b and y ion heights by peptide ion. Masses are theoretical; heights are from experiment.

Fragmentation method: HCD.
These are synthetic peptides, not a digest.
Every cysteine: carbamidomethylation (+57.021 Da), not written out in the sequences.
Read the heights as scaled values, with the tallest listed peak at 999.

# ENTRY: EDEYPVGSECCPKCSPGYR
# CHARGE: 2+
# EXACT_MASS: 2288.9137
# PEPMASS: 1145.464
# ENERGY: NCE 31
MZ, relative abundance, ion
175.119, 90, y1
245.077, 80, b2
374.119, 440, b3
395.204, 10, y3
492.257, 270, y4
537.183, 70, b4
579.289, 220, y5
634.235, 60, b5
642.768, 20, y10(2+)
733.304, 40, b6
739.319, 180, y6
750.805, 20, y12(2+)
779.316, 210, y13(2+)
828.850, 20, y14(2+)
867.414, 20, y7
877.376, 999, y15(2+)
958.908, 180, y16(2+)
964.467, 300, y8
1023.429, 80, y17(2+)
1080.943, 20, y18(2+)
1124.498, 80, y9
1284.528, 90, y10
1413.571, 50, y11
1500.603, 40, y12
1557.624, 110, y13
1753.745, 50, y15

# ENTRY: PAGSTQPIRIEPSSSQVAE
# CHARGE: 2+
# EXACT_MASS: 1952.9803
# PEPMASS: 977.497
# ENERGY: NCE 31
MZ, relative abundance, ion
148.060, 110, y1
169.097, 150, b2
219.098, 150, y2
226.119, 160, b3
313.151, 190, b4
318.166, 50, y3
414.198, 70, b5
446.225, 40, y4
542.257, 290, b6
575.814, 70, b11(2+)
624.341, 50, b12(2+)
639.310, 50, b7
667.857, 80, b13(2+)
711.373, 130, b14(2+)
752.394, 80, b8
754.889, 200, b15(2+)
804.373, 240, y8
818.918, 899, b16(2+)
868.452, 390, b17(2+)
903.971, 150, b18(2+)
908.495, 110, b9
1021.579, 150, b10
1150.621, 999, b11
1247.674, 40, b12
1334.706, 80, b13
1412.738, 400, y13
1421.738, 70, b14
1508.770, 100, b15
1540.797, 40, y14
1636.829, 70, b16
1785.898, 40, y17

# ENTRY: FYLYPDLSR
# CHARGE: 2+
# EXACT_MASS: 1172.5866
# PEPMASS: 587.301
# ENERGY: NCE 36
MZ, relative abundance, ion
175.119, 140, y1
262.151, 30, y2
294.161, 80, y5(2+)
311.139, 699, b2
375.235, 529, y3
375.693, 10, y6(2+)
424.223, 60, b3
490.262, 80, y4
587.315, 999, y5
750.378, 420, y6
863.462, 559, y7
1026.526, 70, y8

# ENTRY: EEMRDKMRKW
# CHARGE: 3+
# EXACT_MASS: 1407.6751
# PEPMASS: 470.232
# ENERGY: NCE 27
MZ, relative abundance, ion
205.097, 150, y1
259.092, 70, b2
310.671, 110, y4(2+)
374.718, 799, y5(2+)
489.293, 120, y3
510.282, 100, y7(2+)
538.752, 130, b8(2+)
575.802, 909, y8(2+)
602.800, 999, b9(2+)
620.334, 350, y4
640.324, 480, y9(2+)
661.261, 340, b5
863.456, 40, y6